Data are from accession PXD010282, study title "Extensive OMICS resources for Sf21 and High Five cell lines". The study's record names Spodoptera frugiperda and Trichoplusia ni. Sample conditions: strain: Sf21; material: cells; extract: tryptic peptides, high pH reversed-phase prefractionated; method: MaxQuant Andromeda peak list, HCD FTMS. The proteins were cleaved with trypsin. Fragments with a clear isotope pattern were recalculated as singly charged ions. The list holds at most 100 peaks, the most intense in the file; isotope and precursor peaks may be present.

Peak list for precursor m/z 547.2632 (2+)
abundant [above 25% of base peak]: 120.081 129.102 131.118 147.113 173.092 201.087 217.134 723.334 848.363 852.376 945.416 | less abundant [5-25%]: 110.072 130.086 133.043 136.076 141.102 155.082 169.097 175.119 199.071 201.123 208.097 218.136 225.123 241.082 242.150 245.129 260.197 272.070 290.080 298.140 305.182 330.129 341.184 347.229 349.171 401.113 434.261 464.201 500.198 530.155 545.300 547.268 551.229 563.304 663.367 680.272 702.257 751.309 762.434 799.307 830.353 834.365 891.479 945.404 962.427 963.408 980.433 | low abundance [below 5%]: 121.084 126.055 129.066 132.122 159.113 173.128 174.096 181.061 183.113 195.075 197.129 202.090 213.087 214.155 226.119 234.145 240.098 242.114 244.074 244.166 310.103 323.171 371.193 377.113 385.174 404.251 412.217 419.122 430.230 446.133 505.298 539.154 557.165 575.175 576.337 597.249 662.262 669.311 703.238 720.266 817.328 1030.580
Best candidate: LQEC[+57.0215]ESSLK, probability 99%
Mods: carbamidomethylation on C4
Formula: C44H76N12O18S
Calculated mass: 1092.5121 Da
Explained intensity: 31%
Bonds covered: 8 of 8
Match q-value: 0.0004
Peak labels:
129.10: y1-H2O
130.09: y1-NH3
133.04: Imm-C(cam)
147.11: y1
214.16: a2
225.12: b2-NH3
242.15: b2
260.20: y2
347.23: y3
371.19: b3
377.11: int. C[+57.0215]ES
401.11: int. EC[+57.0215]E-H2O
419.12: int. EC[+57.0215]E
434.26: y4
563.30: y5
723.33: y6
834.37: y7-H2O
852.38: y7
962.43: y8-H2O
963.41: y8-NH3
980.43: y8